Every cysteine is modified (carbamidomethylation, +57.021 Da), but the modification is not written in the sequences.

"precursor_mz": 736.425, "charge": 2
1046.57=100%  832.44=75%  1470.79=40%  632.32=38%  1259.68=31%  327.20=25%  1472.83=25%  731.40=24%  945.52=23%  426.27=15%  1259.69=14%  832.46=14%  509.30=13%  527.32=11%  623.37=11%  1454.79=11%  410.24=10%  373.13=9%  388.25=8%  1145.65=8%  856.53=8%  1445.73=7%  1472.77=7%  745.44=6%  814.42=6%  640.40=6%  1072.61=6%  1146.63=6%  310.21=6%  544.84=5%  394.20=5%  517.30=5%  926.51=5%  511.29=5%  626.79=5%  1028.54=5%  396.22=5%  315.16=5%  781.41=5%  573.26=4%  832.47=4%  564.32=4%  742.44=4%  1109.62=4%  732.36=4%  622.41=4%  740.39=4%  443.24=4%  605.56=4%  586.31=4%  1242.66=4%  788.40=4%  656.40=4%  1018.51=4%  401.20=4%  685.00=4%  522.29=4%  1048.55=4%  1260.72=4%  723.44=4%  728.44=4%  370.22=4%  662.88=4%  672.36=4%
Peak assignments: int(NVT) = 315.16, b3 = 327.20, y3 = 388.25, b4 = 426.27, b5-H2O = 509.30, y4 = 517.30, b5 = 527.32, y10-H2O++ = 564.32, b6-NH3 = 623.37, y5 = 632.32, b6 = 640.40, b7-H2O = 723.44, y6 = 731.40, y7-H2O = 814.42, y7 = 832.44, y8 = 945.52, y9 = 1046.57, y10 = 1145.65, y11-NH3 = 1242.66, y11 = 1259.68
Shortlist:
* IVNVTLTVDEQLK: very high, 99%
Modified residues: none
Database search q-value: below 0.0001
Observed mass: 1470.835 Da
Order not fixed by the main ion series: I1-V2, Q11-K13

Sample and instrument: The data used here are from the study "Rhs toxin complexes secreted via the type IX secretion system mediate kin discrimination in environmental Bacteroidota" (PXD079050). The sample material stems from Chryseobacterium nematophagum. Sample conditions: material: culture supernatant (secreted proteins); time: overnight culture; extract: TCA precipitation. The peptides result from digestion with trypsin. Spectrometer: timsTOF HT.